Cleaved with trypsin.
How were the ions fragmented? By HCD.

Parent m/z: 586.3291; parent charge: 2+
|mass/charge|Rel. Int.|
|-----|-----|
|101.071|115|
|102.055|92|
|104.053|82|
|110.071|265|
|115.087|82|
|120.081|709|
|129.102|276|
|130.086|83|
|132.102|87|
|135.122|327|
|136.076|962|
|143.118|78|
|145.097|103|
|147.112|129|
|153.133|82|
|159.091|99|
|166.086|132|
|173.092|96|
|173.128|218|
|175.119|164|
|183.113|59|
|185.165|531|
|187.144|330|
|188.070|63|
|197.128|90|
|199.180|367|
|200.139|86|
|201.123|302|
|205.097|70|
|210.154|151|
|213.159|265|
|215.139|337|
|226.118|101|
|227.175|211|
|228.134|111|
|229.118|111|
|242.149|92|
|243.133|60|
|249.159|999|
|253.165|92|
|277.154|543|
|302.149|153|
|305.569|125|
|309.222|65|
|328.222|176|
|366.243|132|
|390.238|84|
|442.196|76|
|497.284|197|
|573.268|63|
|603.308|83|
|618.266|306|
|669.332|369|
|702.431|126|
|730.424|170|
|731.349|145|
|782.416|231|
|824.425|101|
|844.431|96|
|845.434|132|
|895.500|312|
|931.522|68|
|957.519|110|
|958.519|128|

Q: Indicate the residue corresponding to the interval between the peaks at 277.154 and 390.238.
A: Between the peaks lies a gap of 113.084, matching leucine or isoleucine (L/I), for which the residue mass is 113.084.

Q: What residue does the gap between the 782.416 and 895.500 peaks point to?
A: A difference of 113.084 is observed; it matches leucine or isoleucine (L/I), residue mass 113.084.

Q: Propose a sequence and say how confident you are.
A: YIIIGDMGVGK[Label:13C(6)]
Probability: 0.99
Other candidates: n/a

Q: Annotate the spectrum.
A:
y(1) 153.13
y(2) 210.15
y(3) 309.22
y(4) 366.24
y(5) 497.28
y(7) 669.33
y(8) 782.42
y(9) 895.50
b(2) 277.15
b(3) 390.24
y(1)-H2O 135.12
a(2) 249.16
imm. M 104.05
imm. Y 136.08

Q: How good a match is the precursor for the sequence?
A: The expected m/z is 586.3280, making the error +1.9 ppm.

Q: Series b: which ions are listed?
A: b2 and b3.

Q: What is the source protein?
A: Ras-related protein Rab-14 (Rab14, Q91V41), residues 14 to 24.